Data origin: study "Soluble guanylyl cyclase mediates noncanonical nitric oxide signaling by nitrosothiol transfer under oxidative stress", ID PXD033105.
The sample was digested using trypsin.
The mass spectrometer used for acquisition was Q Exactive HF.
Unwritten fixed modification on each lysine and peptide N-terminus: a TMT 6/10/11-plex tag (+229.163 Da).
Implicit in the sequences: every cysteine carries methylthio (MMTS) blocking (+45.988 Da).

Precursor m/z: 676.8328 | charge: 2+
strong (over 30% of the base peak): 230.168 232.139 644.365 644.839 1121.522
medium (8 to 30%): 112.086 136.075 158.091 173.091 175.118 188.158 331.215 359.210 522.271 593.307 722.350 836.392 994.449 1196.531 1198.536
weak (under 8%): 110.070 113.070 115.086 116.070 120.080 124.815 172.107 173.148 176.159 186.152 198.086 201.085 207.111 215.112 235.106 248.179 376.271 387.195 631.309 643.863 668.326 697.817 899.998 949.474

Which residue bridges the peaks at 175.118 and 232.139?
The observed gap, 57.021, agrees with the residue mass of glycine (G), 57.021.

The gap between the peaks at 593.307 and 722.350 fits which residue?
They sit 129.043 apart, and that matches glutamate (E) (residue mass 129.043).

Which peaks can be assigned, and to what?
{"y1": 175.118, "y2": 232.139, "y6": 631.309, "y9": 994.449, "b1": 359.210, "b2": 522.271, "b3": 593.307, "b4": 722.350, "b5": 836.392, "b6": 949.474, "b8": 1121.522, "y1-17": 158.091, "y2-17": 215.112, "a1": 331.215, "internal AE-28": 173.091, "internal AE": 201.085, "internal YA-28": 207.111, "internal YA": 235.106, "imm R-17": 112.086, "imm Y": 136.075, "whole tag": 230.168}

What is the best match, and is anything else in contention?
EYAENIGDGR [0.99]